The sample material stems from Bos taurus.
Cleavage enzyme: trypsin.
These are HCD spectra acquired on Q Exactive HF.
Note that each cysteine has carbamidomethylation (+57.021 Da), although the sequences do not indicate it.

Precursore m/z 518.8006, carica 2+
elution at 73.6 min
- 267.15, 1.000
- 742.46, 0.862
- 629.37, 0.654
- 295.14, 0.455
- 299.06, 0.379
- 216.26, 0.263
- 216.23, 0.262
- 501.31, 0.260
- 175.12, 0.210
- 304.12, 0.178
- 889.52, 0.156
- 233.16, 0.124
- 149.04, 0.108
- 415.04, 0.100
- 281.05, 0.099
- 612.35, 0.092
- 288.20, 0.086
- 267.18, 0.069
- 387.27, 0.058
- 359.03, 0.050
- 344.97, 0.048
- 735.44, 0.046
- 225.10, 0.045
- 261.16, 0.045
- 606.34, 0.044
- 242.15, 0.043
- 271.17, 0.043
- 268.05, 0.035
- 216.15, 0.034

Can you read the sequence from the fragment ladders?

The precursor at m/z 518.8006 with charge 2+ has a neutral mass of 1035.587 Da.

For the y series, read from the C-terminus and start from water plus a proton (19.018):
y1 175.12: +156.10 = R
y2 288.20: +113.08 = L/I
y3 387.27: +99.07 = V
y4 501.31: +114.04 = N
y5 629.37: +128.06 = Q
y6 742.46: +113.09 = L/I
y7 889.52: +147.06 = F
Mass difference, last y ion to MH+: 147.07 = F

The peptide FFIQNVLR is the match, with a theoretical mass of 1035.587 Da. Caveat: nothing in these steps tells L from I.

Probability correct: 99%
Labelled peaks: 175.12 = y1, 288.20 = y2, 387.27 = y3, 501.31 = y4, 629.37 = y5, 742.46 = y6, 889.52 = y7, 295.14 = b2, 271.17 = y2-NH3, 612.35 = y5-NH3, 267.15 = a2, 233.16 = int(FI-CO), 242.15 = int(IQ), 261.16 = int(FI)